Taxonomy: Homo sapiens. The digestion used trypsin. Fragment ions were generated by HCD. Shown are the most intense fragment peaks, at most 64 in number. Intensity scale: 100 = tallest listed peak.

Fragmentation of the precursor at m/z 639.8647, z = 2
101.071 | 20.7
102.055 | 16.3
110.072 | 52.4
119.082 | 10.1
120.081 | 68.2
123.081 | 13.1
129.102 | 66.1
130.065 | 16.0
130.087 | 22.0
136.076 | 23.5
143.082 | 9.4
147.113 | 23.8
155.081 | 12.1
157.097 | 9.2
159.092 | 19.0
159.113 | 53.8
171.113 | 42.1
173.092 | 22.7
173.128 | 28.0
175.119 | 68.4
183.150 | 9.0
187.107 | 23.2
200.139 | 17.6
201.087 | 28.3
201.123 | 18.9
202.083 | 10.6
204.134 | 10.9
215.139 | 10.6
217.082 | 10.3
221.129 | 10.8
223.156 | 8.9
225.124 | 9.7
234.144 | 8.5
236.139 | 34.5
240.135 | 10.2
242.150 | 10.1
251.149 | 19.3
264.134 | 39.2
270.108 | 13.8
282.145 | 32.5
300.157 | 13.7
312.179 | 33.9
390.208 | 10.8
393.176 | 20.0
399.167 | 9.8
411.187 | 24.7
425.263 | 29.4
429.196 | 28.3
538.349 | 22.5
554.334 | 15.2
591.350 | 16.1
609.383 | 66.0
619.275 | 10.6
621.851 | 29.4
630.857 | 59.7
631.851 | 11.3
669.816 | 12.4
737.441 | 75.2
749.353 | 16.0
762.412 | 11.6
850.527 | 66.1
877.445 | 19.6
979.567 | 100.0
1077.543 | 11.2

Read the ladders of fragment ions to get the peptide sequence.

The 2+ precursor at m/z 639.8647 corresponds to a neutral mass of 1277.715 Da.

y series | from C-terminus | start H2O + H+ (19.018):
y1 175.119: +156.101 = R
y2 312.179: +137.060 = H
y3 425.263: +113.084 = L/I
y4 538.349: +113.086 = L/I
y5 609.383: +71.034 = A
y6 737.441: +128.058 = Q
y7 850.527: +113.086 = L/I
y8 979.567: +129.040 = E
From the last y ion to the intact peptide (MH+): 299.16 = a gap that could be L/I + W

Here is the b series, read from the N-terminus and starting from a proton (1.007):
b2 300.157: +299.150 = a gap that could be L/I + W
b3 429.196: +129.039 = E

Putting the steps together: <299.150>ELQALLHR. This is not a full sequence. L = Leu or Ile.

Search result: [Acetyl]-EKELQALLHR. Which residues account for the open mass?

299.150: [Acetyl]-EK, 299.148 by calculation
Peptide mass: 1277.709 Da (calculated).

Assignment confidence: 0.99
Identified fragments: 175.119 y1, 312.179 y2, 425.263 y3, 538.349 y4, 609.383 y5, 737.441 y6, 850.527 y7, 979.567 y8, 554.334 y9 2+, 300.157 b2, 429.196 b3, 282.145 b2-H2O, 411.187 b3-H2O, 630.857 precursor-H2O 2+, 223.156 int LH-CO, 242.150 int LQ, 251.149 int LH, 101.071 imm. Q, 102.055 imm. E, 110.072 imm. H